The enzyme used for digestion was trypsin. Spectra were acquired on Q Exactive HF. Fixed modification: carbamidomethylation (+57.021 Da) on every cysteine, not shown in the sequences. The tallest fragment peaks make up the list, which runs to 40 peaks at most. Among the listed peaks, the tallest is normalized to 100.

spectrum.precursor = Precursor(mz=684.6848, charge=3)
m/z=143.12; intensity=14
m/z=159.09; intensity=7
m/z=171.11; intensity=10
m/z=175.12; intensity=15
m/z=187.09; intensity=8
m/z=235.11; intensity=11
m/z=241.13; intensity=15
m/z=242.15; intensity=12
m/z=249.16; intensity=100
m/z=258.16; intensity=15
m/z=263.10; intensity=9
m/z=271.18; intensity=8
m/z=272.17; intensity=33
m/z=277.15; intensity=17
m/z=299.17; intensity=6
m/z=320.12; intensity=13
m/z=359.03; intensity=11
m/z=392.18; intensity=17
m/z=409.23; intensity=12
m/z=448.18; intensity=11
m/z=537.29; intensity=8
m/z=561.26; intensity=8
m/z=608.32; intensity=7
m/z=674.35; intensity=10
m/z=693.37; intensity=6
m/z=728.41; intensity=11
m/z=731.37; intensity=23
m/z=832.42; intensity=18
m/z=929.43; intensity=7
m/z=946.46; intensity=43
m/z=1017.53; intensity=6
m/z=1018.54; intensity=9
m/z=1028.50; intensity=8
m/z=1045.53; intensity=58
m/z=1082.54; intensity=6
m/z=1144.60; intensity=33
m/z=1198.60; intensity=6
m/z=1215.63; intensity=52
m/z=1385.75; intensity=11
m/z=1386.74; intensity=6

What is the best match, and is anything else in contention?
YIDFGAGIAVVNTGHQHPR
Certainty: 0.99
Also possible: n/a

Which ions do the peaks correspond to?
249.16 (a2); 1045.53 (y9); 1215.63 (y11); 946.46 (y8); 272.17 (y2); 1144.60 (y10); 731.37 (y6); 832.42 (y7); 277.15 (b2); 392.18 (b3); 175.12 (y1); 143.12 (internal GI-CO); 320.12 (internal DFG); 409.23 (y3); 242.15 (internal AGI); 235.11 (internal DF-CO); 171.11 (internal GI); 674.35 (y5); 263.10 (internal DF); 537.29 (y4); 1028.50 (y9-NH3); 608.32 (y11²⁺); 929.43 (y8-NH3); 299.17 (internal GAGI); 693.37 (y13²⁺); 1198.60 (y11-NH3)

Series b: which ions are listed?
b2 and b3.

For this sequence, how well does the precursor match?
Using the theoretical m/z of 684.6852, one obtains an error of -0.6 ppm.

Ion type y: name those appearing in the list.
y1, y2, y3, y4, y5, y6, y7, y8, y9, y10, y11 and y13.

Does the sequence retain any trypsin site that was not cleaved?
Missed cleavages: none.